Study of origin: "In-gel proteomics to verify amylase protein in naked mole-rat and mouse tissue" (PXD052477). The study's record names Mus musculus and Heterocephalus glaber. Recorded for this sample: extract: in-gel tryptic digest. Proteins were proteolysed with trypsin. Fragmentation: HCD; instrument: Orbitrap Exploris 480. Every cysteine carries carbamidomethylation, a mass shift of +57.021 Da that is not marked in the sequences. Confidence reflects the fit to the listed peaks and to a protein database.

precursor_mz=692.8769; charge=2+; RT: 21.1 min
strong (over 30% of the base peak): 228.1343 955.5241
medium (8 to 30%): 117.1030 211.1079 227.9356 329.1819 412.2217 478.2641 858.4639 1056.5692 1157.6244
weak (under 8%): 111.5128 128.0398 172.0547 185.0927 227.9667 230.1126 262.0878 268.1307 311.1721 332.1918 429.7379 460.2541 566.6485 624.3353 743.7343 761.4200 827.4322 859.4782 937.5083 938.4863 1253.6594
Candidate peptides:
1) VQTTPPSTIQGQK [confident, 99%]
Mods: none; Elemental formula: C59H101N17O21; Calculated mass: 1383.7358 Da; Error: +2.5 ppm; Matched intensity: 78%; Cleavages seen: 7 of 12
Fragment matches:
ion	m/z
y9	955.5241
b2	228.1343
y9^2	478.2641
y11	1157.6244
y8	858.4639
b2-17	211.1079
y10	1056.5692
b4-18	412.2217
b3	329.1819
y8^2	429.7379
int PS	185.0927
b3-18	311.1721
y4	460.2541
y7	761.4200
y9-17	938.4863
y9-18	937.5083
y3	332.1918
int QT	230.1126
b6	624.3353